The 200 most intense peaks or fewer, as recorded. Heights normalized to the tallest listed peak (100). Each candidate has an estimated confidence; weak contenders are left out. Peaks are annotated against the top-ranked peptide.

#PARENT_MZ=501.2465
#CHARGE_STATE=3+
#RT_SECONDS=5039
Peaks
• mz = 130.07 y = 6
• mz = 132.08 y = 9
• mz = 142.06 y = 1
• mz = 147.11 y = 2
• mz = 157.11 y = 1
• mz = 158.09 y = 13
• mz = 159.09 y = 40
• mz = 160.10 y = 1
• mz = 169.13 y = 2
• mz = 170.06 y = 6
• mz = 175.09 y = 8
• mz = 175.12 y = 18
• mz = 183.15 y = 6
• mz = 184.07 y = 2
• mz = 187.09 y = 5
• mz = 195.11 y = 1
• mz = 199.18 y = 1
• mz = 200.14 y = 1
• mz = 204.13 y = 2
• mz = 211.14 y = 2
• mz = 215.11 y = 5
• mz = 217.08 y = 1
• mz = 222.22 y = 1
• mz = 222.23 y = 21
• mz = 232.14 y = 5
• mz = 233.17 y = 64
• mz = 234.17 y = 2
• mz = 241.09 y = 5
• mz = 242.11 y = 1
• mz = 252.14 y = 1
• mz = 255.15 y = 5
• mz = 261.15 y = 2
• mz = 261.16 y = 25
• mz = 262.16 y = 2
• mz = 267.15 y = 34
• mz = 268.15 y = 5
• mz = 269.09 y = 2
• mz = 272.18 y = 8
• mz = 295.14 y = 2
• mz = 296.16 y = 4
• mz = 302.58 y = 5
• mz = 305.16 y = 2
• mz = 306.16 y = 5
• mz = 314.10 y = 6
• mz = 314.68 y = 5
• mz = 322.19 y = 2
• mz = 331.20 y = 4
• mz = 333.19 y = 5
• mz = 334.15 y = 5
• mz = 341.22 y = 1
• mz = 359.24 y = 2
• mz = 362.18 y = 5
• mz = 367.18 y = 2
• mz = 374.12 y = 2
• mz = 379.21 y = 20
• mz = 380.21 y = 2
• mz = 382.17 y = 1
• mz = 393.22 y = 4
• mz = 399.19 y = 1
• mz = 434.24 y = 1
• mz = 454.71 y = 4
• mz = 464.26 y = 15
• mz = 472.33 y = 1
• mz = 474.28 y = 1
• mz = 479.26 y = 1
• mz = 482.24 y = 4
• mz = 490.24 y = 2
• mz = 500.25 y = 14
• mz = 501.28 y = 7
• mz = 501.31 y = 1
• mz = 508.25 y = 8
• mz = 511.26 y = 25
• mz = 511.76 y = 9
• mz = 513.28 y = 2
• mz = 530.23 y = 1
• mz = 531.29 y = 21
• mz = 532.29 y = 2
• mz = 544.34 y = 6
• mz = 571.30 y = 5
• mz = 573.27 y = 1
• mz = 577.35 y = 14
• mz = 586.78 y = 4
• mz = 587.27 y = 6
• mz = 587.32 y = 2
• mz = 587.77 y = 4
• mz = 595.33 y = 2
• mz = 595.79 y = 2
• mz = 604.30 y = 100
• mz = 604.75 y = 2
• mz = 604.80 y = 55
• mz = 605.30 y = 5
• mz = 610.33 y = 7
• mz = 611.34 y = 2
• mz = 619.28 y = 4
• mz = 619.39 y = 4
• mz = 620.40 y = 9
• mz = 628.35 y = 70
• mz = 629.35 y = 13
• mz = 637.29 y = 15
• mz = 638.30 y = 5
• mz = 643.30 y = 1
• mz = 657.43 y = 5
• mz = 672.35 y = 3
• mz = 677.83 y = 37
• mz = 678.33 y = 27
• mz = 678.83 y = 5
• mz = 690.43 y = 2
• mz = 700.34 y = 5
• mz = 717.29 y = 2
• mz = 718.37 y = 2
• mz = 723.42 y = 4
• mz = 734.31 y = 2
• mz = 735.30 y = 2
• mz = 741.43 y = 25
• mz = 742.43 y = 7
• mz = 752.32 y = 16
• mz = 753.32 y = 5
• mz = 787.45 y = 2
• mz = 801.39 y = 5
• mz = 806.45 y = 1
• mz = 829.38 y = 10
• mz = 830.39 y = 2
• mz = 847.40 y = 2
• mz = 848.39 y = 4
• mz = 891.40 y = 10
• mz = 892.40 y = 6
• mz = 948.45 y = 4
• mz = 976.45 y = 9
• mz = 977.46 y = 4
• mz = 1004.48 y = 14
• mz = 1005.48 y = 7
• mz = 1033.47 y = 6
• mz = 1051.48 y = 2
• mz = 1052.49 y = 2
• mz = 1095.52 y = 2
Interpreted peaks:
y1+ +R 175.12
y2+ +G 232.14
y3+ +F 379.21
y4+ +E 508.25
y5+ +E 637.29
y6+ +D 752.32
y7++ +R 454.71
y8++ +L 511.26
y9++ +W 604.30
y10++ +F 677.83
b2+ +FF 295.14
y1-H2O+ 157.11
y1-NH3+ 158.09
y2-NH3+ 215.11
y3-NH3+ 362.18
y4-H2O+ 490.24
y5-H2O+ 619.28
y6-H2O+ 734.31
y6-NH3+ 735.30
y7-NH3+ 891.40
y8-NH3+ 1004.48
y9-NH3++ 595.79
a2+ 267.15
internal FW-CO 306.16
internal FW 334.15
internal DEE 374.12
internal WLRD 571.30
imm(W) 159.09
imm(W) isotope 160.10
a2+ isotope 268.15
y3+ isotope 380.21
y8++ isotope 511.76
y9++ isotope 604.80
y9++ 2nd isotope 605.30
y5+ isotope 638.30
y10++ isotope 678.33
y10++ 2nd isotope 678.83
y6+ isotope 753.32
y7-NH3+ isotope 892.40
y8-NH3+ isotope 1005.48
Best candidate: FFWLRDEEFGR
Estimated confidence: 99%
Formula: C72H96N18O18; Monoisotopic mass: 1500.7150 Da; Mass error: +1.8 ppm; Explained intensity: 48%; Cleavages seen: 10 of 10; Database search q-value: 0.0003; Taxon: Cajanus cajan; Observed mass: 1500.718 Da; Order not shown by the fragments: none

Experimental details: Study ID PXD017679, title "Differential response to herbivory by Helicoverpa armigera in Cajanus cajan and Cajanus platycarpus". The sample derives from Cajanus cajan. Recorded for this sample: material: leaf. The peptides result from digestion with trypsin. Instrument: Q Exactive HF.